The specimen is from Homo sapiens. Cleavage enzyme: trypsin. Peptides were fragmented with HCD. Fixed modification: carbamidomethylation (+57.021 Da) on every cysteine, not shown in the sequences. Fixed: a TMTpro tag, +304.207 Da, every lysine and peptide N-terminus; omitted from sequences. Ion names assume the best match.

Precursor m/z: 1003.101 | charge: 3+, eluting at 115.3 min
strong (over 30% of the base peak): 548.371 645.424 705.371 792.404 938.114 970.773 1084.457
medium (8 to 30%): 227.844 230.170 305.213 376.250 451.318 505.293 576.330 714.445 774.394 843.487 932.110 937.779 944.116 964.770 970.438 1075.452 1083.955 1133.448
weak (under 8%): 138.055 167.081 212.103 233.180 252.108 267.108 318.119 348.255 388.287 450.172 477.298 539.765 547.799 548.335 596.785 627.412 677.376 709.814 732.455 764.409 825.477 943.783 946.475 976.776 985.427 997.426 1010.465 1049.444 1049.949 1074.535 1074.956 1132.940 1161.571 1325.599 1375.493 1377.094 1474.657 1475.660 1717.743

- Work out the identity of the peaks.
  451.318 y1 +K, 548.371 y2 +P, 645.424 y3 +P, 539.765 y6^2 +HES(+79.97), 596.785 y8^2 +GG, 376.250 b1 +A, 505.293 b2 +E, 576.330 b3 +A, 705.371 b4 +E, 792.404 b5 +S, 946.475 b7 +PG, 1074.535 b9 +GA, 1161.571 b10 +S, 627.412 y3-H2O, 714.445 y4-H3PO4, 843.487 y5-H3PO4, 547.799 y8-H3PO4^2, 709.814 y10-NH3^2, 774.394 b5-H2O, 1474.657 b13-H3PO4, 1717.743 b15-H3PO4, 1049.444 b19-H3PO4^2, 1132.940 b20-H3PO4^2, 348.255 a1, 477.298 a2, 548.335 a3, 677.376 a4, 764.409 a5, 970.438 prec-H3PO4^3, 997.426 prec-NH3^3, 212.103 internal PGG, 252.108 internal GGH, 267.108 internal HE, 305.213 whole tag, 1049.949 b19-H3PO4^2 iso1, 1133.448 b20-H3PO4^2 iso1, 1475.660 b13-H3PO4 iso1

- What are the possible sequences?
  AEAESPGGASES(+79.97)DQDGGHES(+79.97)PPK, probability 0.90; else AEAESPGGAS(+79.97)ESDQDGGHES(+79.97)PPK, probability 0.05
The peaks do not settle the modification site.

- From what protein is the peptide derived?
  Paraneoplastic antigen-like protein 8A (PNMA8A, Q86V59), residues 324 to 346.

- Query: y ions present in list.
  y1, y2, y3, y6 and y8.

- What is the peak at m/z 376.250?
  The ion at m/z 376.250 is b1, corresponding to the first residue (A), charge 1+.